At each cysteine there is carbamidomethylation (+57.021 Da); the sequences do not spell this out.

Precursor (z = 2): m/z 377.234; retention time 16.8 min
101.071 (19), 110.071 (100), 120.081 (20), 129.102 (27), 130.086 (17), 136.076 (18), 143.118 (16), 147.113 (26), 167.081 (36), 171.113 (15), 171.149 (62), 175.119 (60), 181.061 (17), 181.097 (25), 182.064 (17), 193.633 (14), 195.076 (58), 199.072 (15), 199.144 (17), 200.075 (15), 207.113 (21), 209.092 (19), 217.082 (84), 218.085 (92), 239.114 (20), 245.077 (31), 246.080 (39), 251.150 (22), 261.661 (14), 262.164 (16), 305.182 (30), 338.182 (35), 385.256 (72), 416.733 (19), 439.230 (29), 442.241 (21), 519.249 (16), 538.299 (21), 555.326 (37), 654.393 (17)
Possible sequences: {"VVLHTGK": "99%"}
Theoretical neutral mass: 752.4545 Da
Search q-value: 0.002
Source protein: Huntingtin-interacting protein 1-related protein (HIP1R, O75146)
Position in protein: 893-899
Peak identities:
101.071 19 ?
110.071 100 immonium H
120.081 20 ?
129.102 27 y1-H2O
130.086 17 y1-NH3
136.076 18 ?
143.118 16 ?
147.113 26 y1
167.081 36 ?
171.113 15 ?
171.149 62 a2
175.119 60 ?
181.061 17 ?
181.097 25 ?
182.064 17 ?
193.633 14 ?
195.076 58 ?
199.072 15 ?
199.144 17 b2
200.075 15 ?
207.113 21 ?
209.092 19 ?
217.082 84 ?
218.085 92 ?
239.114 20 ?
245.077 31 ?
246.080 39 ?
251.150 22 ?
261.661 14 ?
262.164 16 ?
305.182 30 y3
338.182 35 ?
385.256 72 ?
416.733 19 ?
439.230 29 ?
442.241 21 y4
519.249 16 ?
538.299 21 y5-NH3
555.326 37 y5
654.393 17 y6

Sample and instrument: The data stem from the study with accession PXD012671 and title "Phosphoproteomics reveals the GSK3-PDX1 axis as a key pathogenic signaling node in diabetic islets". Organisms in this study: Homo sapiens and Mus musculus. Peptides were generated by digestion with trypsin. Instrument and fragmentation method: Q Exactive, HCD.